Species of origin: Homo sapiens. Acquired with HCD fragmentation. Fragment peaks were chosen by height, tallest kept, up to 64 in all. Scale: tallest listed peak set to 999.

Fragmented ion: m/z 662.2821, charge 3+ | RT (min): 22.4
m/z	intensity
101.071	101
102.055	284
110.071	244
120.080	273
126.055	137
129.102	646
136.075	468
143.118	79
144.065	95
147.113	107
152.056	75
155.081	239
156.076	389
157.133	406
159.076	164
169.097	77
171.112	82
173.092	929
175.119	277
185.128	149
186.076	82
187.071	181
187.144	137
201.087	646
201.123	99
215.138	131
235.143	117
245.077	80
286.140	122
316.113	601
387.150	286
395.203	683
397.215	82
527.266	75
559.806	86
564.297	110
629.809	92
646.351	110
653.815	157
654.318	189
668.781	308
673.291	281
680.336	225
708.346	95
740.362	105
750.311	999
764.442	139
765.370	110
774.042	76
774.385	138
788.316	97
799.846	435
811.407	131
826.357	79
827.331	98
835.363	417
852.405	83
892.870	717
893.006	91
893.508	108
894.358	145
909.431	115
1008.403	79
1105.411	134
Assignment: AEDAVYGRDGYDYDGYR (0.99)
Formula: C86H117N23O32
Theoretical neutral mass: 1983.8235 Da
Mass error: +0.5 ppm
Intensity explained: 58%
Backbone bonds with an ion: 10 of 16
Protein's organism: Homo sapiens
Precursor neutral mass: 1983.824 Da
Labelled peaks:
* 102.06 = E immonium
* 136.08 = Y immonium
* 143.12 = internal AV-CO
* 159.08 = internal DA-CO
* 171.11 = internal AV
* 173.09 = a2+
* 175.12 = y1+
* 187.07 = internal DA
* 201.09 = b2+
* 245.08 = internal ED
* 286.14 = internal DAV
* 316.11 = b3+
* 387.15 = b4+
* 395.20 = y3+
* 668.78 = y11++
* 673.29 = y5+
* 750.31 = y12++
* 788.32 = y6+
* 799.85 = y13++
* 826.36 = y14-H2O++
* 835.36 = y14++
* 892.87 = y15++
* 1008.40 = y8+
* 1105.41 = y9-H2O+